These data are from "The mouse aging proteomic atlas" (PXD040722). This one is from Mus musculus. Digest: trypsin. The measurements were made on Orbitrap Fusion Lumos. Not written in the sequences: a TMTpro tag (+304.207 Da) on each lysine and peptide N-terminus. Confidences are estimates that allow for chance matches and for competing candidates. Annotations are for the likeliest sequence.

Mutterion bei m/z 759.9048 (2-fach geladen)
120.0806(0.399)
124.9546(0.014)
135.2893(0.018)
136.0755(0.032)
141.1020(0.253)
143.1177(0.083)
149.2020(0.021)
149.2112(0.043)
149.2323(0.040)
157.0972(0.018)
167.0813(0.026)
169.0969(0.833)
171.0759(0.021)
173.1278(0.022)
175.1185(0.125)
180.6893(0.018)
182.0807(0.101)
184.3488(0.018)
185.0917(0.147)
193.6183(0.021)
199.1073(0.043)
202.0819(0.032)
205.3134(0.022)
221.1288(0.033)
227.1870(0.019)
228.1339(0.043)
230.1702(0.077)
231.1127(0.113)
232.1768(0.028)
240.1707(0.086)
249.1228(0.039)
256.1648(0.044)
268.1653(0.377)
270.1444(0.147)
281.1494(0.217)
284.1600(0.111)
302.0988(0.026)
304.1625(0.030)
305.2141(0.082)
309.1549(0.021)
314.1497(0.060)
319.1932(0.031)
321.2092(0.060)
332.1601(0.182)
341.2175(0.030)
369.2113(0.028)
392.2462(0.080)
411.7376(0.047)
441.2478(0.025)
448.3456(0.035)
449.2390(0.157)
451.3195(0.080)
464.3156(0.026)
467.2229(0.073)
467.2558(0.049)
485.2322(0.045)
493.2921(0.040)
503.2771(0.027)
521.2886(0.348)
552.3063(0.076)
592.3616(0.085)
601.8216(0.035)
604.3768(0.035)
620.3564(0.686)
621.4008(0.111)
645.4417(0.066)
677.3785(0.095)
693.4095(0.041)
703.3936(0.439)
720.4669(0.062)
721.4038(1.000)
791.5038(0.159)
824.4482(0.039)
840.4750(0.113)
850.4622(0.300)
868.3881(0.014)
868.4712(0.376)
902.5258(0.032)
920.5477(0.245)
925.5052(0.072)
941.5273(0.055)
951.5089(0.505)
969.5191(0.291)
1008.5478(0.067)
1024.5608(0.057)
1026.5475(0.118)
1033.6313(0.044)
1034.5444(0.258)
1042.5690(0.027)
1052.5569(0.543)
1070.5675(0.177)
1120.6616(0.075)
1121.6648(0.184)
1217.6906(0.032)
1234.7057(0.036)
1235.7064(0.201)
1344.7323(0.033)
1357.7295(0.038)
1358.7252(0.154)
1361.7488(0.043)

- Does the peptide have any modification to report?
  Nope.

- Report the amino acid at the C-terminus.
  Y, that is, tyrosine.

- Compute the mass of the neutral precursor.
  1517.795 Da, the result of (m/z minus 1.00728) times 2.

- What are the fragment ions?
  120.0806 = immonium F; 136.0755 = immonium Y; 141.1020 = internal-PA-CO; 169.0969 = internal-PA; 182.0807 = y_1; 199.1073 = internal-TP; 221.1288 = internal-TF-CO; 231.1127 = internal-TF-H2O; 249.1228 = internal-TF; 268.1653 = internal-PAV; 270.1444 = internal-TPA; 281.1494 = y_2; 305.2141 = tag ion; 369.2113 = internal-TPAV; 392.2462 = b_1; 449.2390 = y_4; 493.2921 = a_2; 503.2771 = b_2-H2O; 521.2886 = b_2; 592.3616 = a_3; 620.3564 = b_3; 693.4095 = a_4; 703.3936 = b_4-H2O; 721.4038 = b_4; 840.4750 = a_5; 850.4622 = b_5-H2O; 868.4712 = b_5; 941.5273 = a_6; 951.5089 = b_6-H2O; 969.5191 = b_6; 1042.5690 = a_7; 1052.5569 = b_7-H2O; 1070.5675 = b_7

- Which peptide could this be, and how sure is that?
  1) SEVTFTTPAVY (0.99)

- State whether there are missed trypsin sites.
  Missed sites: 0.

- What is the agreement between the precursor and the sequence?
  A theoretical m/z of 759.9042 puts the error at +0.8 ppm.

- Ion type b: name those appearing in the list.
  b1, b2, b3, b4, b5, b6 and b7.

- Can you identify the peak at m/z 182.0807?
  Ion: y_1. m/z: 182.0807. Corresponds to the last residue (Y), charge 1+.